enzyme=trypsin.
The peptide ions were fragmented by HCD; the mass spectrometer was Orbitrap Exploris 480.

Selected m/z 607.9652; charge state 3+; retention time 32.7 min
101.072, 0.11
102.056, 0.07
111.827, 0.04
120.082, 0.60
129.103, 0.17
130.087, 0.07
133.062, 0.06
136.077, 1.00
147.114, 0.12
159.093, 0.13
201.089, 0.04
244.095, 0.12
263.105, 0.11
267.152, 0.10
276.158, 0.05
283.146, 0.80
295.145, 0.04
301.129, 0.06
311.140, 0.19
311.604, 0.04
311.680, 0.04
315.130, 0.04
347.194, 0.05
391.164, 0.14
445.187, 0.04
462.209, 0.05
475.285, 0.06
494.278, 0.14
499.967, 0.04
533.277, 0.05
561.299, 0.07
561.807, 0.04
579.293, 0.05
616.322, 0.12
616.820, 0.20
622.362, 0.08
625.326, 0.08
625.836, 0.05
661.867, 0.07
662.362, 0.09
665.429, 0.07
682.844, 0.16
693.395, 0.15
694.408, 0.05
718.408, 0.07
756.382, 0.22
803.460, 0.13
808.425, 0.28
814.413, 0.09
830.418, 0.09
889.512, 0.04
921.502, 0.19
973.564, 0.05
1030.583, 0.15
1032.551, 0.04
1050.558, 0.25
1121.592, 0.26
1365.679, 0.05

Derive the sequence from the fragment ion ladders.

With m/z 607.9652 and charge 3+, the precursor has a neutral mass of 1820.874 Da.

y ions: C-terminus first, starting mass water plus a proton (19.018):
y1 147.114: +128.096 = K
y2 276.158: +129.044 = E
y3 347.194: +71.036 = A
y4 475.285: +128.091 = K
y5 622.362: +147.077 = F
y6 693.395: +71.033 = A
y7 808.425: +115.030 = D
y8 921.502: +113.077 = L/I
y9 1050.558: +129.056 = E
y10 1121.592: +71.034 = A
Taking the last y ion from MH+ leaves 700.29 = an unassigned stretch

Putting the steps together: (700.29 Da)AELDAFKAEK. This is not a full sequence. Leu and Ile weigh the same, so both are written L.

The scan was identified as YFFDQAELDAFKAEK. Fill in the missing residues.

Gap 700.29 -> YFFDQ (700.286)
The peptide's calculated mass is 1820.862 Da.

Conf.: secure
Identified fragments: 136.077 Imm-Y, 283.146 a2, 120.082 Imm-F, 808.425 y7, 1121.592 y10, 1050.558 y9, 756.382 y13++, 616.820 y11-NH3++, 311.140 b2, 921.502 y8, 129.103 y1-H2O, 682.844 y12++, 693.395 y6, 391.164 internal FDQ, 244.095 internal DQ, 147.114 y1, 616.322 y11-H2O++, 101.072 Imm-Q, 263.105 internal FD, 267.152 internal FF-CO, 625.326 y11++, 622.362 y5, 130.087 y1-NH3, 102.056 Imm-E, 561.299 y10++, 475.285 y4, 347.194 y3, 276.158 y2, 295.145 internal FF, 315.130 internal DQA, 201.089 internal AE, 1032.551 y9-H2O, 311.680 y5++
Another precursor seems to contribute: WGGITVEDVIK, 2+, precursor 608.84. Ions: 301.129 b3, 803.460 y7, 973.564 y9, 1030.583 y10